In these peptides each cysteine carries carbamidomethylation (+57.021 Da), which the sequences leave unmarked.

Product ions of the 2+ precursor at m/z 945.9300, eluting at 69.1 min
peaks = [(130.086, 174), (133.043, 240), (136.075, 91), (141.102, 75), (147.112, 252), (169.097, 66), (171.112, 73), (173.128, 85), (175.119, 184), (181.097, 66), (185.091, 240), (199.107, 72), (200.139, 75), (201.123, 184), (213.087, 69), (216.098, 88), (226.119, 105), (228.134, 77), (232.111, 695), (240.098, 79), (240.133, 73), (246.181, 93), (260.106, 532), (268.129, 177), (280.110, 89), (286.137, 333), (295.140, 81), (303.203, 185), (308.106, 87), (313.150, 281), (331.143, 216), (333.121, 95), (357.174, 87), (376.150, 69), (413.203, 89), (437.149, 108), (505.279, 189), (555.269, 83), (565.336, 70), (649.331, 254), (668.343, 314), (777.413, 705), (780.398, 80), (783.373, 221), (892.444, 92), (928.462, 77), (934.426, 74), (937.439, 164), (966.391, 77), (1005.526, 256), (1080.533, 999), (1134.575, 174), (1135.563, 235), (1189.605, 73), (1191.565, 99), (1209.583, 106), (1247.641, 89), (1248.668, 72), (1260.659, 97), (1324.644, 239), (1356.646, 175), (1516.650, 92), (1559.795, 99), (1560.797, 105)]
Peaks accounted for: 130.086 [y(1)-NH3], 133.043 [imm. C(cam)], 136.075 [imm. Y], 147.112 [y(1)], 185.091 [b(2)-H2O], 246.181 [y(2)], 286.137 [b(3)-H2O], 333.121 [TAC internal], 357.174 [b(4)-H2O], 413.203 [PSLD internal], 437.149 [CFE internal], 505.279 [y(4)], 668.343 [y(5)], 783.373 [y(6)], 1080.533 [y(9)], 1191.565 [y(10)-H2O], 1209.583 [y(10)], 1356.646 [y(11)]
Plausible peptides:
* TTTACFEPSLDYCVVK - 99%
Modified residues: only the fixed ones
Monoisotopic mass: 1889.8539 Da
Error: -4.5 ppm
Cleavages seen: 8 of 15
Protein match: ATP-grasp domain-containing protein (PANT1444_LOCUS1852, A0A7S0H792)
Protein's organism: Phaeocystis antarctica
Measured neutral mass: 1889.845 Da

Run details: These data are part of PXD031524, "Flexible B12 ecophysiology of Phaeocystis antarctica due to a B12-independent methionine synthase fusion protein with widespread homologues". Source organism: Phaeocystis antarctica. Proteolysis: trypsin. These spectra were measured on Q Exactive.